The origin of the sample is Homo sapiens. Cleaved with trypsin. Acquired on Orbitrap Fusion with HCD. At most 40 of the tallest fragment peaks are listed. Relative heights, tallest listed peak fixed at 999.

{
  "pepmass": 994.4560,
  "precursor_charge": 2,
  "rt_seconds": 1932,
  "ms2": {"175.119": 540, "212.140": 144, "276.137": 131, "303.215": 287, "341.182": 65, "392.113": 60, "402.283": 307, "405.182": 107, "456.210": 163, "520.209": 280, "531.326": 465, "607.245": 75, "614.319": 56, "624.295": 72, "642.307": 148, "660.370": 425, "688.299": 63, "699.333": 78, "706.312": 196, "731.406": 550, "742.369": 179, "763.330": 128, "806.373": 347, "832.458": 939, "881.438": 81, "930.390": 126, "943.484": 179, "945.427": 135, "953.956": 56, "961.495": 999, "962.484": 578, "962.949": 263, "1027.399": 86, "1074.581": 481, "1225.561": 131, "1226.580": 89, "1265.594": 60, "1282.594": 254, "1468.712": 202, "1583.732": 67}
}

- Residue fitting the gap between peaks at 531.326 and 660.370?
  The two peaks differ by 129.044; this matches glutamate (E), residue mass 129.043.

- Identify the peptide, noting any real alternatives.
  KM(+15.99)EDSVGC(+47.98)LETAEEVKR [fairly high]

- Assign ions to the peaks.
  175.12 is y_1, 303.22 is y_2, 402.28 is y_3, 531.33 is y_4, 660.37 is y_5, 731.41 is y_6, 832.46 is y_7, 961.50 is y_8, 1074.58 is y_9, 1225.56 is y_10, 1282.59 is y_11, 1468.71 is y_13, 1583.73 is y_14, 276.14 is b_2, 405.18 is b_3, 520.21 is b_4, 607.25 is b_5, 706.31 is b_6, 763.33 is b_7, 1027.40 is b_9, 943.48 is y_8-H2O, 212.14 is b_2-CH4SO, 341.18 is b_3-CH4SO, 456.21 is b_4-CH4SO, 642.31 is b_6-CH4SO, 688.30 is b_6-H2O, 699.33 is b_7-CH4SO, 392.11 is int(M(+15.99)ED)

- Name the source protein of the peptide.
  Myosin-9 (MYH9, P35579), residues 1372 to 1388.

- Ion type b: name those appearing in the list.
  b2, b3, b4, b5, b6, b7 and b9.

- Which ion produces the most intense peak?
  m/z: 961.495 | Ion: y_8 | Description: the last 8 residues (ETAEEVKR), charge 1+

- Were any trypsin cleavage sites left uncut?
  After K1 and K16; 2 in total.